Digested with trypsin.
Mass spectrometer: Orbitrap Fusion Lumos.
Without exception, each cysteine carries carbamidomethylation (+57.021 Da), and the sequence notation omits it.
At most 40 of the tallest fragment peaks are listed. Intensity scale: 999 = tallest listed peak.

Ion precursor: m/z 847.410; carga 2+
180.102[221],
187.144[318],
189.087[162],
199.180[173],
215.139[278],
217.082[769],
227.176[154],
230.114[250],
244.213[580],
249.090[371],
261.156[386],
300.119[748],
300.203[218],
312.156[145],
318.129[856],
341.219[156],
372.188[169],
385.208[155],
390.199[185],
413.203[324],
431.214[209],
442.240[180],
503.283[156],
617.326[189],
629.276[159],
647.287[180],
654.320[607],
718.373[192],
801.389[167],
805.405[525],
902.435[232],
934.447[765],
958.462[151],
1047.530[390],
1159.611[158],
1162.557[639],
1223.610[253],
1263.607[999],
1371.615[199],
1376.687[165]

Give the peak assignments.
{"261.16": "y2 +NK", "390.20": "y3 +E", "503.28": "y4 +L", "617.33": "y5 +N", "718.37": "y6 +T", "805.41": "y7 +S", "934.45": "y8 +E", "1047.53": "y9 +I", "1162.56": "y10 +D", "1263.61": "y11 +T", "1376.69": "y12 +L", "217.08": "b2 +TD", "318.13": "b3 +T", "431.21": "b4 +L", "647.29": "b6 +TD", "372.19": "y3-18", "300.12": "b3-18", "413.20": "b4-18", "629.28": "b6-18", "189.09": "a2", "187.14": "int TL-28", "215.14": "int TL"}

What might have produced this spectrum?
TDTLTDIESTNLENK (0.99)

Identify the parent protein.
Calponin-homology (CH) domain-containing protein (EHI_154330, C4M596), residues 552 to 566.

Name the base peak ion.
mz=1263.607; ion=y11; description=the last 11 residues (TDIESTNLENK), charge 1+

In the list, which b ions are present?
b2, b3, b4 and b6.